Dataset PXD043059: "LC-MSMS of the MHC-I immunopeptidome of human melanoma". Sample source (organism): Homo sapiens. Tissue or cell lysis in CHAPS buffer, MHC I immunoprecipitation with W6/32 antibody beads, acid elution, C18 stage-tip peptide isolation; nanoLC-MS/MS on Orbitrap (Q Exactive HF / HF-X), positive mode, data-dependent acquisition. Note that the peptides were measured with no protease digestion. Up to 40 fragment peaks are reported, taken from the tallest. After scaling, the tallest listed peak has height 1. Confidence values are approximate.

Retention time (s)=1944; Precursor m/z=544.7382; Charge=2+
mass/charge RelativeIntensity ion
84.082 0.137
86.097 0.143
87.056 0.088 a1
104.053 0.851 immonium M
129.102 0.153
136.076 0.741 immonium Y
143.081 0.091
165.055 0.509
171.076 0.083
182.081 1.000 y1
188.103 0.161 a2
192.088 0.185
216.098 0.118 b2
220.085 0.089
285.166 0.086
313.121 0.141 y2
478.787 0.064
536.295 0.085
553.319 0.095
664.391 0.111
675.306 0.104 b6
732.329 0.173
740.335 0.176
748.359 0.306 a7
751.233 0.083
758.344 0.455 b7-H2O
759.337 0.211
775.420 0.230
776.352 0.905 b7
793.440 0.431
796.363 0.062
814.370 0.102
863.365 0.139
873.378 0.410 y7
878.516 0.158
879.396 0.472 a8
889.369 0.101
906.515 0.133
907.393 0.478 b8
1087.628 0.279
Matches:
- NTSRESTMY (secure, 99%)
Mods: none
Chemical formula: C43H69N13O18S
Precursor error: +1.3 ppm
Explained intensity: 60%
Species: Homo sapiens
Measured neutral mass: 1087.462 Da